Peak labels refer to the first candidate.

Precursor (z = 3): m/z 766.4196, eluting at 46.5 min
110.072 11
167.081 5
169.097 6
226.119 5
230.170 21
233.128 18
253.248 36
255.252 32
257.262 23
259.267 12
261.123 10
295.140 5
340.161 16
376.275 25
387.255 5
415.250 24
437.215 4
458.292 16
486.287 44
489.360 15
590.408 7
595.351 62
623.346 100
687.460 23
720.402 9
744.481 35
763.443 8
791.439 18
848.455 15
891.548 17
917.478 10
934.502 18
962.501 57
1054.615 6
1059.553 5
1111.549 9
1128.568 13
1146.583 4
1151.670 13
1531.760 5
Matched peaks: 110.07: H immonium, 169.10: internal-PA, 226.12: internal-PAG, 230.17: cleaved tag, 233.13: internal-PY-28, 261.12: internal-PY, 340.16: internal-PAGN, 376.28: y1, 387.26: a2, 415.25: b2, 437.22: internal-PAGNP, 458.29: a3, 486.29: b3, 489.36: y2, 590.41: y3, 595.35: a4, 623.35: b4, 687.46: y4, 720.40: b5, 744.48: y5, 763.44: a6, 791.44: b6, 848.46: b7, 891.55: y6, 934.50: a8, 962.50: b8, 1054.62: y7, 1059.55: b9, 1128.57: b10-18, 1146.58: b10, 1151.67: y8
Possible sequences: {"(+229.16)-GQAHPAGNPSPYFGPTLK(+229.16)": "99%"}
PTMs: a TMT 6/10/11-plex tag on the N-terminus and a TMT 6/10/11-plex tag on K18
Chemical formula: C100[13C]8H163N25[15N]2O28
Theoretical neutral mass: 2296.2370 Da
Mass error: -0.0 ppm
Cleavages seen: 16 of 17
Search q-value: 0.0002
Protein's organism: Pisum sativum
Measured neutral mass: 2296.237 Da
Stretches of unproven order: G1-Q2

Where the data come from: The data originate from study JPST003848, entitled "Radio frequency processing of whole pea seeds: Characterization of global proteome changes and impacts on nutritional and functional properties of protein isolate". The sample originates from Lathyrus oleraceus subsp. oleraceus. Digestion protease: trypsin. The experiment used Q Exactive as its mass spectrometer.